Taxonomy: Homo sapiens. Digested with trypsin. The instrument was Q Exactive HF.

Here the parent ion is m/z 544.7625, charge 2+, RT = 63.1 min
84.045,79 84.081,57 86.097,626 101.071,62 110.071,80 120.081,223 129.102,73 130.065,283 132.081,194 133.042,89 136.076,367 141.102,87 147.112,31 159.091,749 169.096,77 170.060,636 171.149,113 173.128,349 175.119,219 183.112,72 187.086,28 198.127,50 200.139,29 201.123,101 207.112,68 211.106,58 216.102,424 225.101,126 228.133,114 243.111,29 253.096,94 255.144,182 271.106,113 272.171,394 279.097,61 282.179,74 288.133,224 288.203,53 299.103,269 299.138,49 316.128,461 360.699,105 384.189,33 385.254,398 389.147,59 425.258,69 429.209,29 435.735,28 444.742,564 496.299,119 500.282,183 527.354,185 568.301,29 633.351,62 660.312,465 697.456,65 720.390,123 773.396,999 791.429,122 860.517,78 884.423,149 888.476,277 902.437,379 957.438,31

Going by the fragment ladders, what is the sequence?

The precursor m/z of 544.7625 at charge 2+ translates to a neutral mass of 1087.510 Da.

y series | from C-terminus | start H2O + H+ (19.018):
y1 175.119: +156.101 = R
y2 272.171: +97.052 = P
y3 385.254: +113.083 = L/I
y4 500.282: +115.028 = D
y5 660.312: +160.030 = C(+57.02)
y6 773.396: +113.084 = L/I
y7 902.437: +129.041 = E
Subtracting the last y ion from MH+: 186.08 = W

b ladder from the N-terminus, baseline proton = 1.007:
b2 316.128: +315.121 = a gap that could be E + W
b3 429.209: +113.081 = L/I

Spectrum assigned to WELC[+57.0215]DIPR (calc. 1087.512 Da). Telling L from I takes more than these masses.

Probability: 0.99
Ion assignments:
175.119 → y1
272.171 → y2
385.254 → y3
500.282 → y4
660.312 → y5
773.396 → y6
902.437 → y7
316.128 → b2
429.209 → b3
255.144 → y2-NH3
884.423 → y7-H2O
288.133 → a2
389.147 → internal LC[+57.0215]D
84.045 → immonium E-H2O
86.097 → immonium L/I
133.042 → immonium C(cam)
159.091 → immonium W